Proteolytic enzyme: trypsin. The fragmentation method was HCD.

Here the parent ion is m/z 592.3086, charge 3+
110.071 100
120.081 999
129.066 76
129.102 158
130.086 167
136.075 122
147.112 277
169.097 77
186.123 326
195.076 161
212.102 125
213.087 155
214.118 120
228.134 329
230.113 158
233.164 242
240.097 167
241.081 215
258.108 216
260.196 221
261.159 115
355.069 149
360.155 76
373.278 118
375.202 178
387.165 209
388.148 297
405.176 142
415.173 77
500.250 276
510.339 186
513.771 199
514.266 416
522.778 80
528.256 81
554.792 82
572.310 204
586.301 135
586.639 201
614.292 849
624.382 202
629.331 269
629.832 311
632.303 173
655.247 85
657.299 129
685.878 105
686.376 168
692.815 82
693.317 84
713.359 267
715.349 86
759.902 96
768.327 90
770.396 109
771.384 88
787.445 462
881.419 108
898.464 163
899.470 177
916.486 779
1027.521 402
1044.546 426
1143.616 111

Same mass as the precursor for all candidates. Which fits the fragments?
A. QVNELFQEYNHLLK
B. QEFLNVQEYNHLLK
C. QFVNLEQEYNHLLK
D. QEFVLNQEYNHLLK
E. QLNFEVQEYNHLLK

The answer is B, QEFLNVQEYNHLLK.

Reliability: 99%
Annotation:
imm H	110.071
imm F	120.081
y1-H2O	129.102
y1-NH3	130.086
imm Y	136.075
y1	147.112
int. NV-CO	186.123
int. NV	214.118
int. LN	228.134
a2	230.113
int. FL-CO	233.164
b2-H2O	240.097
b2-NH3	241.081
b2	258.108
y2	260.196
int. FL	261.159
y3	373.278
int. FLN	375.202
b3-H2O	387.165
b3-NH3	388.148
b3	405.176
int. YNH	415.173
b4-H2O	500.250
y4	510.339
y8-H2O^2	513.771
y8-NH3^2	514.266
y8^2	522.778
int. YNHL	528.256
y9^2	572.310
precursor-H2O^3	586.301
precursor-H2O^3+i	586.639
b5-H2O	614.292
y5	624.382
y10^2	629.331
y10^2+i	629.832
b5	632.303
y11^2	685.878
y11^2+i	686.376
b11-H2O^2	692.815
b11-H2O^2+i	693.317
b6-H2O	713.359
y6	787.445
y7	916.486
y8-NH3	1027.521
y8	1044.546
y9	1143.616